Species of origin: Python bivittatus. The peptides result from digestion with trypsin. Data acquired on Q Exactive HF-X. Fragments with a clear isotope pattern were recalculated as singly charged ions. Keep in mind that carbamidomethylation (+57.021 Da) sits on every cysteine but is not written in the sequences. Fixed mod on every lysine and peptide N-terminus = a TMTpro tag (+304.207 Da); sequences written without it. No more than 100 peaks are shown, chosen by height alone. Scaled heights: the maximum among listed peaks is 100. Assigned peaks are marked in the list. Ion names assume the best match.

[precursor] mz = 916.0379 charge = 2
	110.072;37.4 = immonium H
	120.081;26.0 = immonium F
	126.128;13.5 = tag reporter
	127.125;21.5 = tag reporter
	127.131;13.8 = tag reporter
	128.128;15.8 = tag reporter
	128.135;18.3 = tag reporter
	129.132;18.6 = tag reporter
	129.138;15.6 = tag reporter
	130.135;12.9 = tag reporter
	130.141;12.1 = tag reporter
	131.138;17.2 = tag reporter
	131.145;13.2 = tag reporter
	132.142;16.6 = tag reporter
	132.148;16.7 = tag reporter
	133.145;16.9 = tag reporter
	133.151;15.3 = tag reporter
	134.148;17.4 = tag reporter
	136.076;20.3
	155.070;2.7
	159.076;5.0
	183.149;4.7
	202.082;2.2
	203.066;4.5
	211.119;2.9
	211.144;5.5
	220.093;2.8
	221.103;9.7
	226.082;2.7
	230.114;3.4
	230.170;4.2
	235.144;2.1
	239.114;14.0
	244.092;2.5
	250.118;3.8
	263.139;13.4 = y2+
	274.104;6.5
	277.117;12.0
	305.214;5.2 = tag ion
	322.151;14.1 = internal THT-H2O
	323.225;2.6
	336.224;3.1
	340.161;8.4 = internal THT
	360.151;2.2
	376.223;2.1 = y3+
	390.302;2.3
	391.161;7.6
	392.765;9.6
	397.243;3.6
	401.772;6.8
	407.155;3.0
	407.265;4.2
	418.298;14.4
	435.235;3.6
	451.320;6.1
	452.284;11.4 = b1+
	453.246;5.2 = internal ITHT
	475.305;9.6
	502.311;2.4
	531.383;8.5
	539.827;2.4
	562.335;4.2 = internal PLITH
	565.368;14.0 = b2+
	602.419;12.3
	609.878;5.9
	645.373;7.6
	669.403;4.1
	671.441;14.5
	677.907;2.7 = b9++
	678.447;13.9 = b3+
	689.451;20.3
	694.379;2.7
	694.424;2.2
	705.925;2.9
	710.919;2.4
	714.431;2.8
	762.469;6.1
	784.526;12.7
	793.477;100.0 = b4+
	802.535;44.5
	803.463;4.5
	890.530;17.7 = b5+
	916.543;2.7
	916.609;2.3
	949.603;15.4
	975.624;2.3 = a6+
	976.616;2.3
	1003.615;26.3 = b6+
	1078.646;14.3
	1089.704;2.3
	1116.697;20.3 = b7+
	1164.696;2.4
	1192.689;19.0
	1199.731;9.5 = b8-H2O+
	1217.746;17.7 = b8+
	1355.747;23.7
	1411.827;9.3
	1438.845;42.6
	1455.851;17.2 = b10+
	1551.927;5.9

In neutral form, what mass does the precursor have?
1830.061 Da. Working: subtract the proton mass 1.00728 from the m/z, then multiply by 2.

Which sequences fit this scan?
FILDPLITHTLPF (prob. 0.99)